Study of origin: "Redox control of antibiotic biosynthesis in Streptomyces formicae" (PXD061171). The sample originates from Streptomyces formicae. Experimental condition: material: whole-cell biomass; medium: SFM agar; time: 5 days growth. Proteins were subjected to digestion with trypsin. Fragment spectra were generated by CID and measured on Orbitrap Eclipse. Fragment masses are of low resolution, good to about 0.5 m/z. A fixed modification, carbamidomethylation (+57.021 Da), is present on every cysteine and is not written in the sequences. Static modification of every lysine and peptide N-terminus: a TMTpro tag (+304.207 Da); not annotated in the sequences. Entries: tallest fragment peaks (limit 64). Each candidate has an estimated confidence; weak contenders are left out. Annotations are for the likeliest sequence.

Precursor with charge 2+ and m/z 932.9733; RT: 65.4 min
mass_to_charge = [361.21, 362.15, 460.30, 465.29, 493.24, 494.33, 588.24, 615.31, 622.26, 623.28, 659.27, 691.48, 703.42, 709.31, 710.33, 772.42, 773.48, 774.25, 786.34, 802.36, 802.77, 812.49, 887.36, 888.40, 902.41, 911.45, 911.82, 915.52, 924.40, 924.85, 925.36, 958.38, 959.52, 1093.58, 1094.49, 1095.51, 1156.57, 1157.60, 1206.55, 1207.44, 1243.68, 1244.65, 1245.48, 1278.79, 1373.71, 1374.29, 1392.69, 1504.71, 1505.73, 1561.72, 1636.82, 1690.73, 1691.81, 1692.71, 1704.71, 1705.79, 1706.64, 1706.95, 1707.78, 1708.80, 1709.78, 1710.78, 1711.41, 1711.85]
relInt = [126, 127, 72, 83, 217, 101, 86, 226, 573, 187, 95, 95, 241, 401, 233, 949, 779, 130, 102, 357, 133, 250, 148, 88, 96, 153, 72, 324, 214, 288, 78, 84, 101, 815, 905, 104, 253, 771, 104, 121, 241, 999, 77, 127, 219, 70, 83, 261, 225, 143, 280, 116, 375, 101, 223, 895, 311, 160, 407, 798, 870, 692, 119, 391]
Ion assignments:
  361.21 y_3 +GER
  588.24 y_5 +NI
  659.27 y_6 +A
  772.42 y_7 +I
  887.36 y_8 +D
  958.38 y_9 +A
  1156.57 y_11 +PT
  1243.68 y_12 +S
  362.15 b_1 +G
  493.24 b_2 +M
  622.26 b_3 +E
  709.31 b_4 +S
  1093.58 b_8
  1206.55 b_9 +I
  1504.71 b_12 +ANI
  1561.72 b_13 +G
  1690.73 b_14 +E
  1373.71 b_11-18
  465.29 a_2
  623.28 b_3+i
  710.33 b_4+i
  888.40 y_8+i
  1505.73 b_12+i
Match: GMESPTADIANIGER
Match confidence: confident
Modified residues: only the fixed ones; Theoretical neutral mass: 1863.9321 Da; Mass error: -0.0 ppm; Share of listed intensity explained: 31%; Cleavages seen: 12 of 14; Protein's organism: Streptomyces formicae